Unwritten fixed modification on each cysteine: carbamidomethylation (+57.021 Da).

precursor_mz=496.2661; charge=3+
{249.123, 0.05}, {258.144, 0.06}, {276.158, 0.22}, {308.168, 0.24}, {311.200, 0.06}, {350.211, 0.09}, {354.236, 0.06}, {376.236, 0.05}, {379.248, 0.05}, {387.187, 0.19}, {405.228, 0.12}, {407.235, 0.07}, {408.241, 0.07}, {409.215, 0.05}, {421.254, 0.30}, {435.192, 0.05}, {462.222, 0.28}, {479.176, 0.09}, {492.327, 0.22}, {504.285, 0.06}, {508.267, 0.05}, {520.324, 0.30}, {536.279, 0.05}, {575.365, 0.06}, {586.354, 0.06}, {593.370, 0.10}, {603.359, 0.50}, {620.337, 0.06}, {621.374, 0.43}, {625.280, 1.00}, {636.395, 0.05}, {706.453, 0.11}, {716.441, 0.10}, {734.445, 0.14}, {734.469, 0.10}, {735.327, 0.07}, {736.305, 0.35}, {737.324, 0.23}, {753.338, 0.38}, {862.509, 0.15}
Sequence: LGHLVTLQYGEEK - 0.99
Molecular formula: C67H107N17O21
Calculated mass: 1485.7827 Da
Intensity explained: 79%
Source protein: Large ribosomal subunit protein bL25 (rplY, B8GZU9)
Position in protein: 59-71
Organism: Caulobacter vibrioides
Peptide ends: one end was not made by the enzyme
Order not shown by the fragments: L1-H3, G10-E11, E12-K13
Peak annotations: y(2)-H2O (258.144) | y(2) (276.158) | b(3) (308.168) | y(3)-H2O (387.187) | internal GHLV (407.235) | b(4) (421.254) | y(4) (462.222) | internal YGEE (479.176) | a(5) (492.327) | b(9)-H2O++ (504.285) | b(5) (520.324) | b(6)-H2O (603.359) | b(6) (621.374) | y(5) (625.280) | a(7) (706.453) | b(7)-H2O (716.441) | b(7) (734.445) | y(6)-H2O (735.327) | y(6)-NH3 (736.305) | y(6) (753.338) | b(8) (862.509)

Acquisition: organism=Caulobacter vibrioides NA1000. Experimental condition: strain: NA1000; medium: PYE. The protease used was trypsin. Which instrument? timsTOF Pro.